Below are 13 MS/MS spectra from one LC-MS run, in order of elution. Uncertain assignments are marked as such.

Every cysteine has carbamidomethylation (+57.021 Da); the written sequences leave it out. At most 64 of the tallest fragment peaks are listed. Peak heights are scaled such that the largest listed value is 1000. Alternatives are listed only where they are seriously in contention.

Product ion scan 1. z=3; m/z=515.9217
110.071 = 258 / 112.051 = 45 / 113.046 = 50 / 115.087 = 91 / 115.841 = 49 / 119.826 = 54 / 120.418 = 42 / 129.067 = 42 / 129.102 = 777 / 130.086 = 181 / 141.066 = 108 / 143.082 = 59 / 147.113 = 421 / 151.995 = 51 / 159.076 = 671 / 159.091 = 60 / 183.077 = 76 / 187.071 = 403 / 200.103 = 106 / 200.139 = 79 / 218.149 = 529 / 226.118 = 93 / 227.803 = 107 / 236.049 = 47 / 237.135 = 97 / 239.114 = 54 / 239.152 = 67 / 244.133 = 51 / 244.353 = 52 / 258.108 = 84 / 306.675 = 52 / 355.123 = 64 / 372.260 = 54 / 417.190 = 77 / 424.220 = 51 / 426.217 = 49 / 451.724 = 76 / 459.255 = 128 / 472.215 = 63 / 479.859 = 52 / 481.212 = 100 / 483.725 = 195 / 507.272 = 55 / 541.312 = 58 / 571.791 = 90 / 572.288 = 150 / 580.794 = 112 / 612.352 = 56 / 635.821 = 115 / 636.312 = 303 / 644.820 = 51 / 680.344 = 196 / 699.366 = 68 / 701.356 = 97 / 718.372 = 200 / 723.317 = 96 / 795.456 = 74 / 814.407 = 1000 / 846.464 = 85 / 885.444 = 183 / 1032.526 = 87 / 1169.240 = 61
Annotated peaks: y(1) = 147.113, y(6) = 718.372, y(7) = 846.464, y(8)++ = 459.255, y(9) = 1032.526, y(10)++ = 580.794, y(11)++ = 644.820, y(12)++ = 680.344, b(2) = 187.071, b(3) = 258.108, y(1)-H2O = 129.102, y(1)-NH3 = 130.086, y(10)-H2O++ = 571.791, y(10)-NH3++ = 572.288, y(11)-H2O++ = 635.821, y(11)-NH3++ = 636.312, a(2) = 159.076
Best candidate: DAAQQDAKAEENKK - 99%
Monoisotopic mass: 1544.7431 Da; Measured neutral mass: 1544.743 Da

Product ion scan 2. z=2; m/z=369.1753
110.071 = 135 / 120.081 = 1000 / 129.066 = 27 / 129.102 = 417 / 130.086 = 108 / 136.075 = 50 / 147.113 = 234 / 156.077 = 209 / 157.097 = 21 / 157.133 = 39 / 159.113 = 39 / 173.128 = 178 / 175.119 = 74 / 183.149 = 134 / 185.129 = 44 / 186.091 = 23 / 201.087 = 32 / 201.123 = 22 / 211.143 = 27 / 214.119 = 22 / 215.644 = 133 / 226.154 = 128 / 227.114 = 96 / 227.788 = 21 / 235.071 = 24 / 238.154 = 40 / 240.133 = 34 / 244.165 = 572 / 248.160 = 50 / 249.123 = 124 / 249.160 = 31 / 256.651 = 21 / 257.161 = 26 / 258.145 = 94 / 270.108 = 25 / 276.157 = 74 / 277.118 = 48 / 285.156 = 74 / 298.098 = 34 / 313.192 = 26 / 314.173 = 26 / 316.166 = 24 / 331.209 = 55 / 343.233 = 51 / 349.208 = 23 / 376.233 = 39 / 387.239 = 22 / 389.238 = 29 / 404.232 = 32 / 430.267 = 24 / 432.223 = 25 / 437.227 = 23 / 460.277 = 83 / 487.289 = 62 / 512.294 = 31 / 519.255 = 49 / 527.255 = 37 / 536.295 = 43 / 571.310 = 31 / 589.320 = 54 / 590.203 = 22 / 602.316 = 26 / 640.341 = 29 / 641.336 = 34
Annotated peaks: nothing assigned
Best candidate: none found
Measured neutral mass: 736.336 Da

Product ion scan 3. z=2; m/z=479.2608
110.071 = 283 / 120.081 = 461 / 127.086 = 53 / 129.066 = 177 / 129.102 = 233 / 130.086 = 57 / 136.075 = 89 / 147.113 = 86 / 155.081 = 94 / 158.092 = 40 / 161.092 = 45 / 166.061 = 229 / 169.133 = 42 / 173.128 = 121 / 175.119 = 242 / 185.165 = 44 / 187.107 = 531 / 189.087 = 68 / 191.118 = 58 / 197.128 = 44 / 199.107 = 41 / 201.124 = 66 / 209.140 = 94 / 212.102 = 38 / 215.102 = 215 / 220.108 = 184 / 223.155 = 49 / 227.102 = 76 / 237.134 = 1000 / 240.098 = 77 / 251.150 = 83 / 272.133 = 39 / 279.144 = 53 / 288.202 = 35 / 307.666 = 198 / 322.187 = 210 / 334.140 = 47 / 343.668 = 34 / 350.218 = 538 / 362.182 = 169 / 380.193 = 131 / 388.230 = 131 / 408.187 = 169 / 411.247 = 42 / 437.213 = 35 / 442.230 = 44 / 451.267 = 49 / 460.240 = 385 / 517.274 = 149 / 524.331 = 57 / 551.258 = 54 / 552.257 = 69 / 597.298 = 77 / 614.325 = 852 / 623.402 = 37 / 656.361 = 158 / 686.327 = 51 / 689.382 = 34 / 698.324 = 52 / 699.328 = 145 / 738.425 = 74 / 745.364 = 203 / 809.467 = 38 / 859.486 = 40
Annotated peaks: y(1) = 147.113, y(4) = 460.240, y(6) = 656.361, b(2) = 189.087, y(1)-H2O = 129.102, y(1)-NH3 = 130.086, y(4)-H2O = 442.230, a(2) = 161.092
Best candidate: TSIPVPSEK - 55%; alternatively another sequence or form - 45%
Measured neutral mass: 956.507 Da
Looks chimeric with: DVMPEVNR [z=2] - y(1) = 175.119, b(2) = 215.102, y(3) = 388.230, y(4) = 517.274, y(5) = 614.325, y(6) = 745.364

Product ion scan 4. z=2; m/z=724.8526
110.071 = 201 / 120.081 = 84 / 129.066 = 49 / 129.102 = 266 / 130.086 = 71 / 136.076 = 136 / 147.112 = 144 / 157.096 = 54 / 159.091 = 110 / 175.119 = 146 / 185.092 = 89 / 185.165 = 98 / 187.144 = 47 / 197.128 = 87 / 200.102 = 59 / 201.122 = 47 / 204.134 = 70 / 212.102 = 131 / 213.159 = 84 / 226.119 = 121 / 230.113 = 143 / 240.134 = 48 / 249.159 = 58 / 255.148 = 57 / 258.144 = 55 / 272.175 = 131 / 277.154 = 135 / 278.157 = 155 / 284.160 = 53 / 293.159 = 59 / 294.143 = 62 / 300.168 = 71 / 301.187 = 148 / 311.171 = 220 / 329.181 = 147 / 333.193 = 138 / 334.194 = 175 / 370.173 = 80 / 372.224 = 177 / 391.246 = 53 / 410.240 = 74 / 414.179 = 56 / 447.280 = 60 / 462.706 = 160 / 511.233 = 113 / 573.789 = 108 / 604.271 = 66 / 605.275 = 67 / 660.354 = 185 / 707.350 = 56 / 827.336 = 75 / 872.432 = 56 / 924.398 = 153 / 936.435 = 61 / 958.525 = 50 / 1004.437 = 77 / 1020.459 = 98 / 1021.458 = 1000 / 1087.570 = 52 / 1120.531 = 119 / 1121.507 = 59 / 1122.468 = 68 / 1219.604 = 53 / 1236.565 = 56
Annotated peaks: y(1) = 175.119, y(6)++ = 414.179, y(7) = 924.398, y(7)++ = 462.706, y(8) = 1021.458, y(8)++ = 511.233, y(9) = 1120.531, y(10) = 1219.604, b(2) = 230.113, b(3) = 329.181, y(8)-NH3 = 1004.437, b(2)-H2O = 212.102, b(3)-H2O = 311.171, b(4)-H2O = 410.240, a(3) = 301.187, internal VP = 197.128, internal TV = 201.122, imm. Y = 136.076
Best candidate: QTVVPPPMCTYR - 95%
Monoisotopic mass: 1447.6952 Da; Measured neutral mass: 1447.691 Da

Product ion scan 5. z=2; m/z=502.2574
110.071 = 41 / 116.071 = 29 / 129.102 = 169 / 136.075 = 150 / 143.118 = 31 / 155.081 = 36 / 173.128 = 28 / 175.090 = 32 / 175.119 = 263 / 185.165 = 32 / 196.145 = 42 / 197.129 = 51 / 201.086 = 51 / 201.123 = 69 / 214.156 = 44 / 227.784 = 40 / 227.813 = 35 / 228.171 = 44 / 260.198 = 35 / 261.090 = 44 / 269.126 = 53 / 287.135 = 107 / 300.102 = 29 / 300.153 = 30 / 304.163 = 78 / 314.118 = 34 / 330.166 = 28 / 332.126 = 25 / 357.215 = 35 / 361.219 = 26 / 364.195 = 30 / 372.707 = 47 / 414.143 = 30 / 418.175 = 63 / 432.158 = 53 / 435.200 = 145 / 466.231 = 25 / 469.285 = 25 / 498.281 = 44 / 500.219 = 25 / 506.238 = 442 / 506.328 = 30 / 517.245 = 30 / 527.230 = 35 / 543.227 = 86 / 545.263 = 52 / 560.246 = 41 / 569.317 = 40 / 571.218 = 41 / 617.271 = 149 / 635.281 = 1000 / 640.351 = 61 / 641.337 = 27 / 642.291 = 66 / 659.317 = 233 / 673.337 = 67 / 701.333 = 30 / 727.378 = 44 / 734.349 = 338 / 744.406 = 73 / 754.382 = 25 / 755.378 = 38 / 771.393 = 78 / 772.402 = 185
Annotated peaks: nothing assigned
Best candidate: not identified
Measured neutral mass: 1002.500 Da
Seems to contain ions of: VKEGMNIVEAMER [z=3] - y(1) = 175.119, b(2) = 228.171, y(2) = 304.163, b(3) = 357.215, y(3) = 435.200, y(4) = 506.238, y(5) = 635.281, b(6) = 659.317, y(6) = 734.349, b(7) = 772.402

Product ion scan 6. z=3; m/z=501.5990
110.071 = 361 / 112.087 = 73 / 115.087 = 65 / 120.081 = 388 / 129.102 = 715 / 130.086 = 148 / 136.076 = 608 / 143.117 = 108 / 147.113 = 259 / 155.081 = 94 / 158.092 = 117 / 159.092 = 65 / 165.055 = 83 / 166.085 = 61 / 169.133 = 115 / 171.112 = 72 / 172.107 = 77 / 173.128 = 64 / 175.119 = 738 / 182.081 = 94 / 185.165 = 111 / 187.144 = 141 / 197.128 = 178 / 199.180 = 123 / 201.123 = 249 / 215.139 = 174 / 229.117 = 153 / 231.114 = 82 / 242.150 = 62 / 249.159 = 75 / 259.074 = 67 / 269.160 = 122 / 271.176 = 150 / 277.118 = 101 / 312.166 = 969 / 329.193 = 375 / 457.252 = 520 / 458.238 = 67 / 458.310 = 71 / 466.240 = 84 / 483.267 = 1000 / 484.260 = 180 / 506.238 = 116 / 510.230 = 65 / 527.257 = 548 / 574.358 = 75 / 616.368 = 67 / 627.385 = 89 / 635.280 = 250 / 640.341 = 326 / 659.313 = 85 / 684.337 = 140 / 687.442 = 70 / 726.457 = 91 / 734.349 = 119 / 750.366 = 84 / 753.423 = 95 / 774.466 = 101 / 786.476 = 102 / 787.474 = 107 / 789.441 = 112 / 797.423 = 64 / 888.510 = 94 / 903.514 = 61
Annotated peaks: nothing assigned
Best candidate: not identified
Measured neutral mass: 1501.775 Da

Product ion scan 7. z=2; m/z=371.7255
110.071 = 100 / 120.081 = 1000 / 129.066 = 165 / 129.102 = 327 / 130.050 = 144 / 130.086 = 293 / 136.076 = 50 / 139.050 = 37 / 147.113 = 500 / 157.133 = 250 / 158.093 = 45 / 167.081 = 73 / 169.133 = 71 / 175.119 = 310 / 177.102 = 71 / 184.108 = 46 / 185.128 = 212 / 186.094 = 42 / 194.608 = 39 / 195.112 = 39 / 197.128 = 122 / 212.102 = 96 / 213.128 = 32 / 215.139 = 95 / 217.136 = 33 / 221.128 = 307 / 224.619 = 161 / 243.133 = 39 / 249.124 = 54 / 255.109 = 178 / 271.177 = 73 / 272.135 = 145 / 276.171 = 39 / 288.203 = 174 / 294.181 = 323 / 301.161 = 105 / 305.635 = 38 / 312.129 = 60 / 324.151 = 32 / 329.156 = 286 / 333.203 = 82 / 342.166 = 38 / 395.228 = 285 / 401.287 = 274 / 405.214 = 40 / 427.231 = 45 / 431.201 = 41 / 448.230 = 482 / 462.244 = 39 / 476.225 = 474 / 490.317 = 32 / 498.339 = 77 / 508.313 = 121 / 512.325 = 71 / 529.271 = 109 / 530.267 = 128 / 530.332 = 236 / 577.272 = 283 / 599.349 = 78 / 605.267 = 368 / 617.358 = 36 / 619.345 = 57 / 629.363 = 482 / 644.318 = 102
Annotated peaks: nothing assigned
Best candidate: unknown
Measured neutral mass: 741.436 Da
Seems to contain ions of: DRGFELTFK [z=3] - y(1) = 147.113, b(2) = 272.135, y(2) = 294.181, b(3) = 329.156, y(3) = 395.228, b(4) = 476.225, y(4) = 508.313, b(5) = 605.267

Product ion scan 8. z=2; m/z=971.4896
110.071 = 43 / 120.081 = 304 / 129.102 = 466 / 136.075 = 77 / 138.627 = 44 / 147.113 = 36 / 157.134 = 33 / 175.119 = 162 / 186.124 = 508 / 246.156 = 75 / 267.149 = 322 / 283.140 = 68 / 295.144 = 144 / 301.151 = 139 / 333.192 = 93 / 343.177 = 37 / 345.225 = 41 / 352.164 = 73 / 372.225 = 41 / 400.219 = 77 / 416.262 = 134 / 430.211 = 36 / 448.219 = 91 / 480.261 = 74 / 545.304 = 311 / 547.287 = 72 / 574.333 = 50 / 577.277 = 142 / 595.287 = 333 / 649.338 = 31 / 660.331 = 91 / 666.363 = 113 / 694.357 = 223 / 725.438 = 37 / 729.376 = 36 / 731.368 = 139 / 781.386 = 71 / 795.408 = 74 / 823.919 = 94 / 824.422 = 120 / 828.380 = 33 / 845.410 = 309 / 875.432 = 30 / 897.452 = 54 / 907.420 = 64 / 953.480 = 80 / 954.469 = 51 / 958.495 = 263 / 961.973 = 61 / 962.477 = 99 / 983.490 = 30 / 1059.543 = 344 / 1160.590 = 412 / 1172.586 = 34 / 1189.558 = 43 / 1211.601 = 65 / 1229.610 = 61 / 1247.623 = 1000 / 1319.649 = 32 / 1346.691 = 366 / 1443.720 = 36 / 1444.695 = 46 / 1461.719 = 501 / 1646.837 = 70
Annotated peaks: nothing assigned
Best candidate: no peptide assigned
Measured neutral mass: 1940.965 Da

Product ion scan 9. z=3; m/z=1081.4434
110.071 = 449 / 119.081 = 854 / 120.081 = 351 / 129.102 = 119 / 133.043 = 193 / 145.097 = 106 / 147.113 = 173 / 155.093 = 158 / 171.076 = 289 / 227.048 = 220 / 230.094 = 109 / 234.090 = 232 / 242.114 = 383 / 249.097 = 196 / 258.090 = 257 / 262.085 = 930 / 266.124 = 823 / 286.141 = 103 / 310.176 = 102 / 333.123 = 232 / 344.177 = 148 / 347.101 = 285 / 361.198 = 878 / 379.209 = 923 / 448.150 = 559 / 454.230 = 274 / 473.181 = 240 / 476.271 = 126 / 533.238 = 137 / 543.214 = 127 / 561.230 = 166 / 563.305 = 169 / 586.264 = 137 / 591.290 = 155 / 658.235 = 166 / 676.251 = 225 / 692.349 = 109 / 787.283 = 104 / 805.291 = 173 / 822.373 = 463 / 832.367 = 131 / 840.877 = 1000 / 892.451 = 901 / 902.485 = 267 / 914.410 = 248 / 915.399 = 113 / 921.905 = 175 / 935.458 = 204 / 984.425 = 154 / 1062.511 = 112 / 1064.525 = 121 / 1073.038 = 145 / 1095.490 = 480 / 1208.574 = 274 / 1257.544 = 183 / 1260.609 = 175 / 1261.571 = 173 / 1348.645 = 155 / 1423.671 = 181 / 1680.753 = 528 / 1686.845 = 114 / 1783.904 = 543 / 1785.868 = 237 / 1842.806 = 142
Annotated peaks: nothing assigned
Best candidate: none found
Measured neutral mass: 3241.308 Da

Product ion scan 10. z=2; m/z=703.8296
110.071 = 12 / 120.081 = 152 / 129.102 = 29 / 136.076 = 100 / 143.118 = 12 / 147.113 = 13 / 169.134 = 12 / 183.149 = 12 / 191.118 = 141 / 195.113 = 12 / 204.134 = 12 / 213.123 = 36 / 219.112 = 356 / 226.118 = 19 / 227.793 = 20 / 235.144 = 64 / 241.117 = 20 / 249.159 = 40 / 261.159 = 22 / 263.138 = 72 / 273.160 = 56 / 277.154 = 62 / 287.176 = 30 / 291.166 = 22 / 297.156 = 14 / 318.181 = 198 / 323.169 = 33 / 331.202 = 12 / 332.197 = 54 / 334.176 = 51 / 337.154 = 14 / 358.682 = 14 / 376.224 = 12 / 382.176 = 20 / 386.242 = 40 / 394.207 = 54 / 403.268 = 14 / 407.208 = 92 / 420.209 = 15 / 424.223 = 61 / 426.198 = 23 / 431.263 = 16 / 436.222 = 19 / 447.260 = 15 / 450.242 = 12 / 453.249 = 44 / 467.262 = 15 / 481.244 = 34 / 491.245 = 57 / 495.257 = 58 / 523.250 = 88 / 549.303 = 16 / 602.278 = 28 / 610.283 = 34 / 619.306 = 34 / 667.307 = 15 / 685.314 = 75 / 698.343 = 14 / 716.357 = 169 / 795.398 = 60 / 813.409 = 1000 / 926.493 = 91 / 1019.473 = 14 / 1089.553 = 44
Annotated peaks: nothing assigned
Best candidate: unknown
Measured neutral mass: 1405.645 Da
Seems to contain ions of: FAVYLPPQAESGK [z=2] - y(1) = 147.113, y(2) = 204.134, b(2) = 219.112, y(3) = 291.166, b(3) = 318.181, y(4) = 420.209, b(4) = 481.244, y(5) = 491.245, y(6) = 619.306, y(7) = 716.357, y(8) = 813.409, y(9) = 926.493, y(10) = 1089.553

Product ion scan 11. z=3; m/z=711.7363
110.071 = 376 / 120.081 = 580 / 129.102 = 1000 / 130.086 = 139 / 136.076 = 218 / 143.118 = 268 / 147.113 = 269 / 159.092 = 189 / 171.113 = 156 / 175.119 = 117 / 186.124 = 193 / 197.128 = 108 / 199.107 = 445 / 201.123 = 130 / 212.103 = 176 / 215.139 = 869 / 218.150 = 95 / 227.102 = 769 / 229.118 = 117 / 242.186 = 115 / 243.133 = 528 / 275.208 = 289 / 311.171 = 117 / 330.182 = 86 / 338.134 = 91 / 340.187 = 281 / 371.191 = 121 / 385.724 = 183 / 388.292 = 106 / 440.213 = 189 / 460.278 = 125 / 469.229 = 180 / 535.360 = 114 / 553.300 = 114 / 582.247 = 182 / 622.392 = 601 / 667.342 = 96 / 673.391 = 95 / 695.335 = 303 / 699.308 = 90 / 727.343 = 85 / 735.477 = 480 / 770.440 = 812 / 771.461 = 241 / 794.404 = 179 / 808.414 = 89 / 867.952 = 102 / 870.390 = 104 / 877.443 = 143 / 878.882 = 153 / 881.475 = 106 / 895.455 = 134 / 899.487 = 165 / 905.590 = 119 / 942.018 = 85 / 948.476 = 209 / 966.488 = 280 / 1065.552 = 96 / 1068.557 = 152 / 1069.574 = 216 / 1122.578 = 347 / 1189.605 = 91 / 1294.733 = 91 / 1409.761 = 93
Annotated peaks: nothing assigned
Best candidate: no confident match
Measured neutral mass: 2132.187 Da

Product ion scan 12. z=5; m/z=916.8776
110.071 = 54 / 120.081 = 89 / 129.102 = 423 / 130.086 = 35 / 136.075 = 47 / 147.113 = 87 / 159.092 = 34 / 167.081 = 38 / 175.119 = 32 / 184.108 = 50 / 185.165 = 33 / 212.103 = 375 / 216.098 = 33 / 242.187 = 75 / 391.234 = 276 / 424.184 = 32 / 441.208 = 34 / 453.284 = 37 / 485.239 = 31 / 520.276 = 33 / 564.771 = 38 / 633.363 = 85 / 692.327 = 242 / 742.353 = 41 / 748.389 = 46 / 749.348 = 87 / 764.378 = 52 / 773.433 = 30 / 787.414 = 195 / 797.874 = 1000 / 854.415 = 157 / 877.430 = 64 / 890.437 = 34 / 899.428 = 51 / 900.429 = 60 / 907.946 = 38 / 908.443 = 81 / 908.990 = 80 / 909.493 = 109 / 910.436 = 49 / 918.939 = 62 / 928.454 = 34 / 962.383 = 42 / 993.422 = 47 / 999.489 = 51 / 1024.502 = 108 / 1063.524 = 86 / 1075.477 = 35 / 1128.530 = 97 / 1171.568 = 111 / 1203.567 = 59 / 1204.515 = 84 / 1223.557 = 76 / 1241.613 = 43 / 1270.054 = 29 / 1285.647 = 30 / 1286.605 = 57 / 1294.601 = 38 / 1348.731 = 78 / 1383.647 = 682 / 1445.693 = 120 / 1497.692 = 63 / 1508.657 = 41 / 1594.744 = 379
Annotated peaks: nothing assigned
Best candidate: unassigned
Measured neutral mass: 4579.352 Da

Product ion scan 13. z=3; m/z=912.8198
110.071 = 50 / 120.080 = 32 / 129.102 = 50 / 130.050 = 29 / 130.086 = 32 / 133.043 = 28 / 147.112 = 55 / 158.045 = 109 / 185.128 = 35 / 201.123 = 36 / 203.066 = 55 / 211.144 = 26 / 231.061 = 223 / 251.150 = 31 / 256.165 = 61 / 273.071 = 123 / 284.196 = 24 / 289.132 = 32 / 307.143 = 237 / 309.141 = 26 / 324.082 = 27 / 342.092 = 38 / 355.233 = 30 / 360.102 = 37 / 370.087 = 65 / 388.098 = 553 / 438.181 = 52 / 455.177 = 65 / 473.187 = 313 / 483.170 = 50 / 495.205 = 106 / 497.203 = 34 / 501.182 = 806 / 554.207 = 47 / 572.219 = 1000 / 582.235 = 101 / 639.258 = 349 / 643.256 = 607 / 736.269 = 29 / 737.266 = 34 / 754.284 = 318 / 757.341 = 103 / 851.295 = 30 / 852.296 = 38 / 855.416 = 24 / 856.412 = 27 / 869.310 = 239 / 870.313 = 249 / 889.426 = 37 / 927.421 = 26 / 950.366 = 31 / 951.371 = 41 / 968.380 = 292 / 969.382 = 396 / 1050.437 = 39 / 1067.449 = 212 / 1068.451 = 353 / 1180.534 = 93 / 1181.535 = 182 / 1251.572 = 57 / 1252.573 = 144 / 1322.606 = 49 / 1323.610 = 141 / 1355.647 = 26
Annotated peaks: nothing assigned
Best candidate: no reliable match
Measured neutral mass: 2735.438 Da

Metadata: Sampled organism(s): Mus musculus. Enzyme used for proteolysis: trypsin. Mass spectrometer Orbitrap Exploris 480, fragmentation HCD.